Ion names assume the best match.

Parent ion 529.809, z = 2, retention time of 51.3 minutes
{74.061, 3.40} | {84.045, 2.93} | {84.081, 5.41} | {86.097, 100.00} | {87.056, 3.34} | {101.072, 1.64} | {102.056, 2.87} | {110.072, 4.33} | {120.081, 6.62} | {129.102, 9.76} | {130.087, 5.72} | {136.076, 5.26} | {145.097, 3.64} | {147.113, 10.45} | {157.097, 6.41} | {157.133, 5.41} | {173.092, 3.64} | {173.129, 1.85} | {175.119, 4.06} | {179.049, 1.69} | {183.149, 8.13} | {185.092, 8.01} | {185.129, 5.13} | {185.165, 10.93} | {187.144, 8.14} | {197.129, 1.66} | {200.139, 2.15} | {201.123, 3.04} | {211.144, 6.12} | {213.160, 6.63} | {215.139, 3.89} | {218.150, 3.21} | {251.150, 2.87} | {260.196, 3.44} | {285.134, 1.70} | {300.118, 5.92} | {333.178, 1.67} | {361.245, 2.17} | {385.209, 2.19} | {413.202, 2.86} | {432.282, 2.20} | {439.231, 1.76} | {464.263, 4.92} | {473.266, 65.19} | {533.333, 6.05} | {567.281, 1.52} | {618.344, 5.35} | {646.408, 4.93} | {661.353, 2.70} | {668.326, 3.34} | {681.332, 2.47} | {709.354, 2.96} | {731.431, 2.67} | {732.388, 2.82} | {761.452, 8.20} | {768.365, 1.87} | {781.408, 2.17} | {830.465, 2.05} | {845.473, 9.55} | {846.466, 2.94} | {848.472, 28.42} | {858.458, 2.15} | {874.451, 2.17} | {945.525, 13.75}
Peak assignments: 147.11 is y1; 260.20 is y2; 361.25 is y3; 432.28 is y4; 533.33 is y5; 646.41 is y6; 848.47 is y8; 945.53 is y9; 473.27 is y9++; 211.14 is b2; 413.20 is b4; 129.10 is y1-H2O; 130.09 is y1-NH3; 830.47 is y8-H2O; 464.26 is y9-H2O++; 781.41 is b8-H2O; 183.15 is a2; 385.21 is a4; 145.10 is int. TA-CO; 157.10 is int. PS-CO; 173.09 is int. TA; 185.09 is int. PS; 187.14 is int. IT-CO; 197.13 is int. IT-H2O; 215.14 is int. IT; 300.12 is int. PSD; 74.06 is immonium T; 84.08 is immonium K-NH3; 86.10 is immonium L/I
Peptide: IPSDITATIK
Estimated confidence: almost certain, 99%
PTMs: none
Molecular formula: C47H83N11O16
Intensity explained: 72%
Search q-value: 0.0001
From protein: Ankyrin repeat protein 1 (GL50803_0041212, A0A644EYT1)
Protein positions: 1396-1405
Taxon: Giardia intestinalis
Order taken from the database: S3-D4

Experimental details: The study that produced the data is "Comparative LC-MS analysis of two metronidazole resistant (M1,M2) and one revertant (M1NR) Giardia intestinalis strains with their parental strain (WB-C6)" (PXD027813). Species: Giardia lamblia ATCC 50803. Trophozoites grown to 80% confluence in TYI-S-33, PBS-washed pellets lysed in octyl glucopyranoside/6 M urea, reduced, alkylated, on-filter trypsin digest; label-free 150 min C18 reversed-phase gradient on Q Exactive Plus Orbitrap. The sample: material: trophozoite cells; medium: TYI-S-33; strain: WB-C6; genotype: parental, metronidazole sensitive. enzyme=trypsin. These are HCD spectra acquired on Q Exactive Plus.